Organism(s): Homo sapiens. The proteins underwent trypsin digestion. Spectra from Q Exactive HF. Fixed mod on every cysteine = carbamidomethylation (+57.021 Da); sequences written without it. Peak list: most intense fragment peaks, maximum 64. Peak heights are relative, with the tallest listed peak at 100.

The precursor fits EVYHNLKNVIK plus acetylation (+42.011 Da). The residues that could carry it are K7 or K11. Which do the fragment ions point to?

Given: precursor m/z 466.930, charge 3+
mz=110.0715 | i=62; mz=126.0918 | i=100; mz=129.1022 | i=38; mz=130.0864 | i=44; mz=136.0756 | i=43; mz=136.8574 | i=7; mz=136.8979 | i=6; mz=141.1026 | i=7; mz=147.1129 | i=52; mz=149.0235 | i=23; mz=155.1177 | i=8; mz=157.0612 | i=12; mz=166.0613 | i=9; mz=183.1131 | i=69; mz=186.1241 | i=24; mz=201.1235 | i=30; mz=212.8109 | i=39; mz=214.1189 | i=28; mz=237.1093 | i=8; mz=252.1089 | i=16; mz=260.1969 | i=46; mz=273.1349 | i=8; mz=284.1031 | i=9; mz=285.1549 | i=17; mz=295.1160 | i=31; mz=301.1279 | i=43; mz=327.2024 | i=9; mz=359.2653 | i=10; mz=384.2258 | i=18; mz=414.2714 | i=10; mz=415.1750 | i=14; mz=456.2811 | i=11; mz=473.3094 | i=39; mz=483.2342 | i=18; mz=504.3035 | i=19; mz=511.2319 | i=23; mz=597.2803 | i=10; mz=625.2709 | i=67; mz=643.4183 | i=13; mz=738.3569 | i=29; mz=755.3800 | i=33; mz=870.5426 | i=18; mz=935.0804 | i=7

y1 at 147.1129, y2 at 260.1969 and y4 at 473.3094: consistent with K7, not with K11. The residue carrying it is K7: EVYHNLK(+42.01)NVIK.

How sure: secure, 99%
Fragment ions: 110.0715 = Imm-H; 126.0918 = Imm-K(ac)-NH3; 129.1022 = y1-H2O; 130.0864 = y1-NH3; 136.0756 = Imm-Y; 147.1129 = y1; 186.1241 = int NV-CO; 201.1235 = a2; 214.1189 = int NV; 252.1089 = int HN; 260.1969 = y2; 273.1349 = int YH-CO; 285.1549 = int K(+42.01)N; 301.1279 = int YH; 327.2024 = int NVI; 359.2653 = y3; 384.2258 = int K(+42.01)NV; 415.1750 = int YHN; 456.2811 = y4-NH3; 473.3094 = y4; 504.3035 = y8++; 511.2319 = b4-H2O; 625.2709 = b5-H2O; 643.4183 = y5; 738.3569 = b6-H2O; 870.5426 = y7